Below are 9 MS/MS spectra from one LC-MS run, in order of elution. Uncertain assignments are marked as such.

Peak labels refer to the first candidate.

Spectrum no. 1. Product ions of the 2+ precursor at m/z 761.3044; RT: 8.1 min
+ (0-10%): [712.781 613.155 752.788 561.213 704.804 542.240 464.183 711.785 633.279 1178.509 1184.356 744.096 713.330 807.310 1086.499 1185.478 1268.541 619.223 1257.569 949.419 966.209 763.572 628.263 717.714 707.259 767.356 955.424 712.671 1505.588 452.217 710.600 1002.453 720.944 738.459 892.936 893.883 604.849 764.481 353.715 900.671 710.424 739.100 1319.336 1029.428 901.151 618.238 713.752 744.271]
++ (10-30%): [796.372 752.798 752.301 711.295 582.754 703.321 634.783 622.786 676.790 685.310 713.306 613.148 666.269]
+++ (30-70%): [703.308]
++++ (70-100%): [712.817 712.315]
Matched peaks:
y4	452.217
y5 +S(ph)	619.223
y7 +TS	807.310
b6	628.263
y8-H3PO4	796.372
b11-H3PO4	1029.428
p-H3PO4^2	712.315
p-H2O^2	752.301
p-NH3^2	752.788
p-H3PO4^2 13C	712.817
p-H2O^2 13C	752.798
Assignment: HNSTTSSTSS(ph)GGYR - likely; alternatively HNSTTSSTS(ph)SGGYR - unlikely
Positional isomers that this scan does not fully resolve.

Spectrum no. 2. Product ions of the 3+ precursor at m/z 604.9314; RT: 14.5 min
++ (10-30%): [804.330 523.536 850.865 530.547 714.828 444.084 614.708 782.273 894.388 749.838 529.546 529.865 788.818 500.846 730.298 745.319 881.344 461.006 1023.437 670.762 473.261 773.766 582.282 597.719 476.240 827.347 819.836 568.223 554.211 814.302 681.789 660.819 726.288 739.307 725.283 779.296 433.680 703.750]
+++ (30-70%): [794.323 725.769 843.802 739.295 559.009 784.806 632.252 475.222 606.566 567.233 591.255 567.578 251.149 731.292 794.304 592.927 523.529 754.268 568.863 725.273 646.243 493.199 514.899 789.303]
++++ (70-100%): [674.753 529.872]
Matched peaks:
y9^2	646.243
y10^2 +G	674.753
y11^2 +T	725.273
y13^3 +IH	567.233
b13^2	819.836
y12-H2O^2	784.806
y11^2 13C	725.769
Assignment: IIHTGERPY(ph)EC(cam)SDR - probable

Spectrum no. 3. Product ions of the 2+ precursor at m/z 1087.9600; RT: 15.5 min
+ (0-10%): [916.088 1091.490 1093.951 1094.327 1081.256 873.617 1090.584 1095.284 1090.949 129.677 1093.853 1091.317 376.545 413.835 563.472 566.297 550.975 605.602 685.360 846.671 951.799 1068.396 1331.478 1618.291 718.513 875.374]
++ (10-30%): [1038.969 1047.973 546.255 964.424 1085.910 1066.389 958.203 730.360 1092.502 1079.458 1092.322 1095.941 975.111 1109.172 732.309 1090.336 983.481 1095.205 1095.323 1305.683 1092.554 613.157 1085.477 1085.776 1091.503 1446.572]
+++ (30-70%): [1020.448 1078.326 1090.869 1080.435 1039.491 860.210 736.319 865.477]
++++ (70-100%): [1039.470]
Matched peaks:
y4	546.255
y6 +PS	730.360
b6	736.319
p-H3PO4^2	1038.969
p-NH3^2	1079.458
Assignment: YSDEQLNSGRQS(ph)PSQNER - possible; alternatively YSDEQLNS(ph)GRQSPSQNER - unlikely
Positional isomers that this scan does not fully resolve.

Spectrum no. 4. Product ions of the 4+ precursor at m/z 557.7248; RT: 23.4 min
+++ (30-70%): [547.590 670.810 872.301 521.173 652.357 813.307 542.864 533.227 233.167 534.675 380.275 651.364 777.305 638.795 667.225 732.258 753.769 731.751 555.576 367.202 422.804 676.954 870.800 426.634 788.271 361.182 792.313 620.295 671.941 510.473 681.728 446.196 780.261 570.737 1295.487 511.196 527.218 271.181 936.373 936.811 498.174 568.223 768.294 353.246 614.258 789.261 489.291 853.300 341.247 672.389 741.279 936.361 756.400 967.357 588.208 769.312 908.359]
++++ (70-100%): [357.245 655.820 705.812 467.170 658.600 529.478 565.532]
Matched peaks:
y3 +PIK	357.245
b13^2	870.800
p-H3PO4^4	533.227
Assignment: THHC(cam)SEEKEDEDY(ph)MPIK - unlikely; alternatively T(ph)HHC(cam)SEEKEDEDYMPIK - unlikely; alternatively THHC(cam)S(ph)EEKEDEDYMPIK - unlikely
Positional isomers that this scan does not fully resolve.

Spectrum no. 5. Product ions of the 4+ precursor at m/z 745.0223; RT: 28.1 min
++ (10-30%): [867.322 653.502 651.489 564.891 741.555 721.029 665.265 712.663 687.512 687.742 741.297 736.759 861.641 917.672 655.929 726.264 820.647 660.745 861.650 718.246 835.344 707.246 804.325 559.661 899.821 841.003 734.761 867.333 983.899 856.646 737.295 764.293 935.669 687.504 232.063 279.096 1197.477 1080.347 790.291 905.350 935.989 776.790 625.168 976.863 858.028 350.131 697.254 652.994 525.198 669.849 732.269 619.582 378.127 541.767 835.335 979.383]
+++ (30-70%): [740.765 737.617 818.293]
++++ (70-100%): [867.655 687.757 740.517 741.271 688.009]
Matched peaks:
y13^2	905.350
y14^3 +R	655.929
y16^3 +ED	737.295
y17^3 +Y(ph)	818.293
y18^3 +F	867.322
y19^4 +F	687.504
b3 +DDF	378.127
b4 +F	525.198
a3	350.131
p-H2O^4	740.517
p-NH3^4	740.765
Assignment: DDFFY(ph)EDRNHDDWSHDY(ph)DNRR - likely; alternatively DDFFYEDRNHDDWS(ph)HDY(ph)DNRR - unlikely; alternatively DDFFY(ph)EDRNHDDWS(ph)HDYDNRR - unlikely
Positional isomers that this scan does not fully resolve.

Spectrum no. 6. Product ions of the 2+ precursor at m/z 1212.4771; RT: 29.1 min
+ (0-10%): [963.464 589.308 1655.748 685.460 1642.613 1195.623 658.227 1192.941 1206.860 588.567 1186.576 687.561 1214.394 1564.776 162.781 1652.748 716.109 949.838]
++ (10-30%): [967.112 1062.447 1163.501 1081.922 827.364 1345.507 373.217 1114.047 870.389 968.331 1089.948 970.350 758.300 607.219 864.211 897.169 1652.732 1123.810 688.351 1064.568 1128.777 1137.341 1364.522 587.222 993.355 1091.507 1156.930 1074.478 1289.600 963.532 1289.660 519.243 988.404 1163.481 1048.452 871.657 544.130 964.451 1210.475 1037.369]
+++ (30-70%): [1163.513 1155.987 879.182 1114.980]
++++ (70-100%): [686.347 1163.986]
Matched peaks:
y3 +PTR	373.217
y6 +PSE	686.347
y9 +GGY	963.464
y10 +Q	1091.507
y12 +PT	1289.600
y15 +PVS(ph)	1652.732
y16^2 +S	870.389
b8	968.331
y10-NH3	1074.478
b5-H3PO4	587.222
b9-H3PO4	1037.369
b10-H2O	1214.394
p-H3PO4^2	1163.481
Assignment: S(ph)C(cam)DELSPVS(ph)PTQGGYPSEPTR - probable

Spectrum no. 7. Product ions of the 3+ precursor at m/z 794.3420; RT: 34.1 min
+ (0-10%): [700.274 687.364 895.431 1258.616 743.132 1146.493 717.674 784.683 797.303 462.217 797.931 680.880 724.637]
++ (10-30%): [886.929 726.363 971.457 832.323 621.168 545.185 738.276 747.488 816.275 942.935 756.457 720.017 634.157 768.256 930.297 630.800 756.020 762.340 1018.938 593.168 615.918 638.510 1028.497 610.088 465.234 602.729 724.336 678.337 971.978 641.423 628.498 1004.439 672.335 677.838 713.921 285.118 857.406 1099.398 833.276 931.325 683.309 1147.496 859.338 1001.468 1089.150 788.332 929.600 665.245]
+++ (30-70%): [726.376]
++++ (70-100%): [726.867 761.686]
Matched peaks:
y4	462.217
y12^2	677.838
y13^2 +P	726.363
y15^2 +FD	857.406
y18^2 +GGG	942.935
y19^2 +G	971.457
b11	930.297
b4-H3PO4	285.118
b8-H2O	593.168
b11-H3PO4	832.323
b22-H3PO4^2	1004.439
p-H3PO4^3	761.686
p-H2O^3	788.332
y12^2 13C	678.337
Assignment: GGS(ph)TGGGGGFDPPPAYHEVVDAEK - likely; alternatively GGST(ph)GGGGGFDPPPAYHEVVDAEK - unlikely
Positional isomers that this scan does not fully resolve.

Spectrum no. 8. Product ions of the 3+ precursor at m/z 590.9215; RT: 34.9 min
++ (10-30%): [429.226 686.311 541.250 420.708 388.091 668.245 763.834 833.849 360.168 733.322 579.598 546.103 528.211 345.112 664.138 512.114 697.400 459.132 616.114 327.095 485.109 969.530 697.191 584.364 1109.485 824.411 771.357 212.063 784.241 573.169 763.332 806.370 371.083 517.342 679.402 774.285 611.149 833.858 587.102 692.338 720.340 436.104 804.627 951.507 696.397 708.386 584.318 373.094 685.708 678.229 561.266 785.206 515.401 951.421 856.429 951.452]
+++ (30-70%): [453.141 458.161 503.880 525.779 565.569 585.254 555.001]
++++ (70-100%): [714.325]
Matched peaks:
y6	696.397
y7 +C(cam)	856.429
y8 +L	969.530
y12^2	714.325
y13^2 +N	771.357
y8-H2O	951.507
b2-H2O	212.063
b3-NH3	327.095
b7-H2O	784.241
b7-NH3	785.206
p-NH3^3	585.254
internal GSY(ph)	388.091
internal GSY(ph)A	459.132
Assignment: DNNGSY(ph)ALC(cam)LLHEGK - probable; alternatively DNNGS(ph)YALC(cam)LLHEGK - unlikely
Positional isomers that this scan does not fully resolve.

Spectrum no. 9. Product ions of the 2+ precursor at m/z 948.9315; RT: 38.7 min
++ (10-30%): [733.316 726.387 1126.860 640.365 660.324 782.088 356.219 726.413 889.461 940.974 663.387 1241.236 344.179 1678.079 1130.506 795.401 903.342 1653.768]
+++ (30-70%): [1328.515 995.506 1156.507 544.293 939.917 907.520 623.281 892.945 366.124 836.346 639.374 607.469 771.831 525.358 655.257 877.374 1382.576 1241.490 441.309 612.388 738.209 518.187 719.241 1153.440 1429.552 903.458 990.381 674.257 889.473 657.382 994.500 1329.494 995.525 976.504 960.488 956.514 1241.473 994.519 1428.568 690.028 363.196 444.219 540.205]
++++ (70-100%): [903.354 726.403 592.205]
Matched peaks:
y4	592.205
y7 +PDV	903.354
y8 +S	990.381
y9 +Y	1153.440
y12 +TSS	1428.568
b3 +LLE	356.219
b6 +LTS	657.382
b9 +SYS	994.500
y11-H2O^2	655.257
b6-H2O	639.374
b7-H2O	726.403
b8-H2O	889.461
b9-H2O	976.504
p-H2O^2	939.917
Assignment: LLELTSSYSPDVSDY(ph)K - probable

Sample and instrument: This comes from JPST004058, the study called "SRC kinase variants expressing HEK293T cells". The sample is from Homo sapiens. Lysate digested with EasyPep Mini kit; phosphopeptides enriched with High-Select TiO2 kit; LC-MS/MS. Recorded for this sample: strain: HEK293T; material: cell lysate; extract: TiO2 phosphopeptide enrichment. The protease here was trypsin.